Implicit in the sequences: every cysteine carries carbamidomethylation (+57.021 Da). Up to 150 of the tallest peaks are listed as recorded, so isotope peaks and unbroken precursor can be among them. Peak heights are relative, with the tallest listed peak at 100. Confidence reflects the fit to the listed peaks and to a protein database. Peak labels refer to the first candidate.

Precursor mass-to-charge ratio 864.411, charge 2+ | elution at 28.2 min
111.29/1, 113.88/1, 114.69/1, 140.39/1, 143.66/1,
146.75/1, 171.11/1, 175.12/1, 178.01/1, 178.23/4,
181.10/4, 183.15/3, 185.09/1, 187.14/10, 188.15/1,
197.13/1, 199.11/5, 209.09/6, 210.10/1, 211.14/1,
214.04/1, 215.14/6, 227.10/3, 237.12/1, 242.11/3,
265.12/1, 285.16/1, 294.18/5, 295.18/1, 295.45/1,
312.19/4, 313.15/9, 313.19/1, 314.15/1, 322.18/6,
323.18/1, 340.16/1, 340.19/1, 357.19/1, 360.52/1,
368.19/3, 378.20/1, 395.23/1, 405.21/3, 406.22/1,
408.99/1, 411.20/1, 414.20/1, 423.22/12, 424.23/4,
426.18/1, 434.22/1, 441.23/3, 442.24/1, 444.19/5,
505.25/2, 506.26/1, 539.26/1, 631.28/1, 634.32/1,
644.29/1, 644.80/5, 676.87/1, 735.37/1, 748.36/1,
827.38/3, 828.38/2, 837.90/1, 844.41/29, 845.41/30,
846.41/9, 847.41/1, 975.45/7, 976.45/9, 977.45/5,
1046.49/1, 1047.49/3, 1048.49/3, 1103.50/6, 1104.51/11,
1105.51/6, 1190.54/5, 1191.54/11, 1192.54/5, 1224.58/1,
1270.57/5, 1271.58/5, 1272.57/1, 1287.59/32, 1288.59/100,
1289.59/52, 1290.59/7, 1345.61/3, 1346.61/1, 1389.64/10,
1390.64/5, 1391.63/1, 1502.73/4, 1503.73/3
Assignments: 175.12 is y1, 199.11 is a2, 209.09 is b2-H2O, 210.10 is b2-H2O M+1, 227.10 is b2, 242.11 is internal PSG, 312.19 is a3, 313.15 is internal PSGA, 313.19 is a3 M+1, 314.15 is internal PSGA M+1, 322.18 is b3-H2O, 323.18 is b3-H2O M+1, 340.16 is internal PNQ, 340.19 is b3, 411.20 is internal PNQA, 423.22 is b4-H2O, 424.23 is b4-H2O M+1, 434.22 is y3, 441.23 is b4, 442.24 is b4 M+1, 444.19 is internal PSGAM, 505.25 is y4, 506.26 is y4 M+1, 539.26 is internal PNQAQ, 644.29 is y12 2+, 735.37 is b8-H2O, 827.38 is y7-NH3, 828.38 is y7-NH3 M+1, 844.41 is y7, 845.41 is y7 M+1, 846.41 is y7 M+2, 847.41 is y7 M+3, 975.45 is y8, 1046.49 is y9, 1103.50 is y10, 1190.54 is y11, 1270.57 is y12-NH3, 1271.58 is y12-NH3 M+1, 1287.59 is y12
Candidate sequences:
- EPLTPSGAMPNQAQMR: very high, 99%
PTMs: none
Elemental formula: C71H118N22O24S2
Intensity explained: 41%
Bonds covered: 11 of 15
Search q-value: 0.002
Protein: Receptor tyrosine-protein kinase erbB-2 (ERBB2, P04626)

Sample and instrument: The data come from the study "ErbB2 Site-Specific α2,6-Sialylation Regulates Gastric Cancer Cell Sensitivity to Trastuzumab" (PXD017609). Organism: Homo sapiens. Sample conditions: material: ErbB2 immunoprecipitate, gel band. The protein sample was treated with trypsin for digestion. Acquisition details: instrument Orbitrap Fusion, fragmentation HCD.